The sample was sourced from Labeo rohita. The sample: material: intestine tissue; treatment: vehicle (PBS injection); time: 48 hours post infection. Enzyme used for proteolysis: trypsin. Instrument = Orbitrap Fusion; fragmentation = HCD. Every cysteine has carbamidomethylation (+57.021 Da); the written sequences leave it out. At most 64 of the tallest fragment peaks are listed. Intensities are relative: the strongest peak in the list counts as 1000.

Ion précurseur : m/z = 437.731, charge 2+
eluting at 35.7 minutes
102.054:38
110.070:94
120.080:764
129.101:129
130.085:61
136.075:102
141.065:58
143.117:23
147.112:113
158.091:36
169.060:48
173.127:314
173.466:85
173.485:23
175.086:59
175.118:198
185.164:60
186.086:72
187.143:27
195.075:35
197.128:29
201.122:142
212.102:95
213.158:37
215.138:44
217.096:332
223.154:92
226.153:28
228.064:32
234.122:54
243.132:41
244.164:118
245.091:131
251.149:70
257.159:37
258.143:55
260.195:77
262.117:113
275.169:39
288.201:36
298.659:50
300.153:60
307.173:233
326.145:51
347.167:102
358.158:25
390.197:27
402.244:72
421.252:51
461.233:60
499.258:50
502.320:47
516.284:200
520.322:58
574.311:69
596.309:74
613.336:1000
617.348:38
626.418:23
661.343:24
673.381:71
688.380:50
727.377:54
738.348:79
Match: FNPNNLR (99%)
PTMs: none
Elemental formula: C38H59N13O11
Calculated monoisotopic mass: 873.4457 Da
Explained intensity: 49%
Bond coverage: 6 of 6
Measured neutral mass: 873.447 Da
Order not fixed by the main ion series: none
Annotation: 120.080 = imm F, 158.091 = y_1-17, 175.118 = y_1, 212.102 = internal NP, 234.122 = a_2, 245.091 = b_2-17, 262.117 = b_2, 288.201 = y_2, 298.659 = y_5-17^2, 307.173 = y_5^2, 326.145 = internal NPN, 402.244 = y_3, 499.258 = y_4-17, 516.284 = y_4, 596.309 = y_5-17, 613.336 = y_5, 727.377 = y_6